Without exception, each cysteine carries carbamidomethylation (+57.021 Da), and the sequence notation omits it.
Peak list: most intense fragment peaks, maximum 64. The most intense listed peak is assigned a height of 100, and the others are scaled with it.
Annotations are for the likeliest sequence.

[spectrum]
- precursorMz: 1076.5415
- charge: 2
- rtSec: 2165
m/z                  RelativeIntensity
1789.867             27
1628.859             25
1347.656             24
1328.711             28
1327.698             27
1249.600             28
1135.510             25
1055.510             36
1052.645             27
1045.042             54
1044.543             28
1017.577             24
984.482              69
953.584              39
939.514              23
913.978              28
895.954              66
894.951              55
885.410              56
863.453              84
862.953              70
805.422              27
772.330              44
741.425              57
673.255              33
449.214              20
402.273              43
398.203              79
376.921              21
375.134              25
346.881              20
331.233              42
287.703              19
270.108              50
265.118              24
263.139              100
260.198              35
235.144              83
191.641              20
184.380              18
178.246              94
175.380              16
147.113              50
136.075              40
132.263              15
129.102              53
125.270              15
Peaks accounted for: 147.113 y_1 | 260.198 y_2 | 331.233 y_3 | 402.273 y_4 | 805.422 y_8 | 1017.577 y_10 | 894.951 y_17(2+) | 263.139 b_2 | 1135.510 b_10 | 1347.656 b_12 | 129.102 y_1-H2O | 741.425 y_8-CH4SO | 1052.645 y_11-CH4SO | 1327.698 y_13-CH4SO | 862.953 y_17-CH4SO(2+) | 235.144 a_2 | 1044.543 prec-CH4SO(2+) | 270.108 int(PGD) | 375.134 int(CDV) | 398.203 int(PGDK) | 136.075 imm. Y | 863.453 y_17-CH4SO(2+) isotope | 1045.042 prec-CH4SO(2+) isotope | 1328.711 y_13-CH4SO isotope
Peptide: VYTPGDKCDVLVAM[Oxidation]NAAALK, probability 0.90
Calculated mass: 2151.0704 Da
Precursor error: -0.9 ppm

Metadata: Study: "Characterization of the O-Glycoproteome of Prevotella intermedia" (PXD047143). Origin (species): Prevotella intermedia ATCC 25611 = DSM 20706. The sample: strain: ATCC 25611. Protease: trypsin. The measurements were made on Orbitrap Fusion Lumos.